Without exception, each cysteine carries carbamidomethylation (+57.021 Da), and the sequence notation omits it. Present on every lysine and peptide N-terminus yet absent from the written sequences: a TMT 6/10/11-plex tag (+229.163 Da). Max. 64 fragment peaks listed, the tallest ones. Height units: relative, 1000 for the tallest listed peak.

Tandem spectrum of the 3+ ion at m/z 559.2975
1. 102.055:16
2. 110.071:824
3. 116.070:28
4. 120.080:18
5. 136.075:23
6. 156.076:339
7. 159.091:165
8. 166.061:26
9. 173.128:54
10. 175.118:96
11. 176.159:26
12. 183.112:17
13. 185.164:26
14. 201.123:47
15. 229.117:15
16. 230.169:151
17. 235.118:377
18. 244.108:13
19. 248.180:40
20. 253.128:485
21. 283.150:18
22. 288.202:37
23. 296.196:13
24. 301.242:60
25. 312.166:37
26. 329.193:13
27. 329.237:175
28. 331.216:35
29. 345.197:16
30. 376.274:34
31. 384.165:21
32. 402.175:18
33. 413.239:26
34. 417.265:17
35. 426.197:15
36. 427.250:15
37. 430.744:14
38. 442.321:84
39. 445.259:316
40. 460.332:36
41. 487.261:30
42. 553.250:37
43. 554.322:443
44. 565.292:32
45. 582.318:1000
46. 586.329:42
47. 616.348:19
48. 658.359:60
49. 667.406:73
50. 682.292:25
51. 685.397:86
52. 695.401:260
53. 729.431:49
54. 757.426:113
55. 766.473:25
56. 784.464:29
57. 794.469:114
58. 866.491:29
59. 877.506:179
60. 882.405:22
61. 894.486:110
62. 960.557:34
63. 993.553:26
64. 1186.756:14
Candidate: TNHLVTVEGGWPH
Match confidence: 99%
Competing matches: none
Chemical formula: C73[13C]4H115N20[15N]O21
Monoisotopic mass: 1674.8681 Da
Explained intensity: 77%
Backbone bonds with an ion: 9 of 12
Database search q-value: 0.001
Precursor neutral mass: 1674.871 Da
Termini: one end was not made by the enzyme
Interpreted peaks: 102.055 immonium E, 110.071 immonium H, 156.076 y1, 159.091 immonium W, 173.128 int VT-CO, 183.112 int VT-H2O, 201.123 int VT, 229.117 int VE, 230.169 whole tag, 235.118 y2-H2O, 244.108 int GW, 253.128 y2, 283.150 b3-NH3^2, 331.216 b1, 417.265 a2, 427.250 b2-H2O, 445.259 b2, 553.250 y5, 554.322 a3, 565.292 b3-NH3, 582.318 b3, 667.406 a4, 682.292 y6, 695.401 b4, 766.473 a5, 794.469 b5, 877.506 b6-H2O, 882.405 y8

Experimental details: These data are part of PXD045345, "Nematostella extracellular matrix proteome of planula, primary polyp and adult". Source species: Nematostella vectensis. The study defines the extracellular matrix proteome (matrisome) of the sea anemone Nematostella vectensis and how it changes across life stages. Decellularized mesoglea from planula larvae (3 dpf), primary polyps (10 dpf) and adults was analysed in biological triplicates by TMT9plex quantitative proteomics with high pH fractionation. The sample: material: decellularized mesoglea (extracellular matrix). The proteins underwent trypsin digestion. Instrument of acquisition: Q Exactive.